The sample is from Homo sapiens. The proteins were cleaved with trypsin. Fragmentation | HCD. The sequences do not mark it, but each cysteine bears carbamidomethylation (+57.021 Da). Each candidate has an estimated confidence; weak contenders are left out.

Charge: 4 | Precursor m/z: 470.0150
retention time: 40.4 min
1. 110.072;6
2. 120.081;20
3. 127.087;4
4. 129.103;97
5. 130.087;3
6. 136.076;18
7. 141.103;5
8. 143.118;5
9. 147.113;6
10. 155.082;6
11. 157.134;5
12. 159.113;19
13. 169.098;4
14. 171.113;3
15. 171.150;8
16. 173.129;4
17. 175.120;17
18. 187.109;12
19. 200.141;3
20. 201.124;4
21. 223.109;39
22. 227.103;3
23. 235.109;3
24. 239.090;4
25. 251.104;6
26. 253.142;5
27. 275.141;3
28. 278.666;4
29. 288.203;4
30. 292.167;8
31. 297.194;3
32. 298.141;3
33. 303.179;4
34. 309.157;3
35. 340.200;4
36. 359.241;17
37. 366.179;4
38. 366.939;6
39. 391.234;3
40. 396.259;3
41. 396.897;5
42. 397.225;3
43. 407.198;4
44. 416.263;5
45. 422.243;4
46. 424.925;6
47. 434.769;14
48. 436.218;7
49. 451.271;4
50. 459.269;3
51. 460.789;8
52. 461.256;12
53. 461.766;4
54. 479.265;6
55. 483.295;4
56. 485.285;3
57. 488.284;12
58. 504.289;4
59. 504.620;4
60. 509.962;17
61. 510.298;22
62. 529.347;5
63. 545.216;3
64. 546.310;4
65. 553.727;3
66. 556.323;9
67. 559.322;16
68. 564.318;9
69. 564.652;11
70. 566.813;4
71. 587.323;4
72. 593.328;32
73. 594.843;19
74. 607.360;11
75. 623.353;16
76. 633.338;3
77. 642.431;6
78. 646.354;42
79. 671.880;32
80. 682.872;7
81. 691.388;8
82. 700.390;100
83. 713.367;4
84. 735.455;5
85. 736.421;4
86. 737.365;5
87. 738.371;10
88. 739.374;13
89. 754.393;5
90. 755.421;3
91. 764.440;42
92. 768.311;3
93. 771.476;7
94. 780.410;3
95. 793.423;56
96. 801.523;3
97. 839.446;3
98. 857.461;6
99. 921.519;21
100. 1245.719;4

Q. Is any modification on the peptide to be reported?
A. No modification to report.

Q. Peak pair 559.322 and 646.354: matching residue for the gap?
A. With a residue mass of 87.032, serine (S) matches the gap of 87.032.

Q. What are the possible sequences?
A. VSYKGPGPGIKFSAEALR, firm

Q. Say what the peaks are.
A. 120.081 imm F, 127.087 internal GP-CO, 136.076 imm Y, 143.118 internal GI-CO, 155.082 internal GP, 159.113 a2, 169.098 b2-H2O, 171.113 internal GI, 175.120 y1, 187.109 b2, 223.109 internal SY-CO, 235.109 internal FS, 251.104 internal SY, 288.203 y2, 292.167 internal YK, 309.157 internal GPGP, 340.200 internal KGPG, 359.241 y3, 396.259 internal PGIK, 396.897 y11^3, 422.243 internal PGPGI, 436.218 internal SYKG, 488.284 y4, 509.962 y15^3, 510.298 y15^3 13C, 546.310 y10^2, 559.322 y5, 564.318 y16^3, 564.652 y16^3 13C, 593.328 y17^3, 594.843 y11^2, 623.353 y12^2, 646.354 y6, 671.880 y13^2, 691.388 y14-H2O^2, 700.390 y14^2, 764.440 y15^2, 793.423 y7, 921.519 y8

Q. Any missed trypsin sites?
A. It contains 2, located after K4 and K11.

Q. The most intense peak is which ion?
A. The peak at m/z 700.390 belongs to y14^2, i.e. the last 14 residues (GPGPGIKFSAEALR), charge 2+.

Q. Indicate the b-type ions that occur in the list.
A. b2.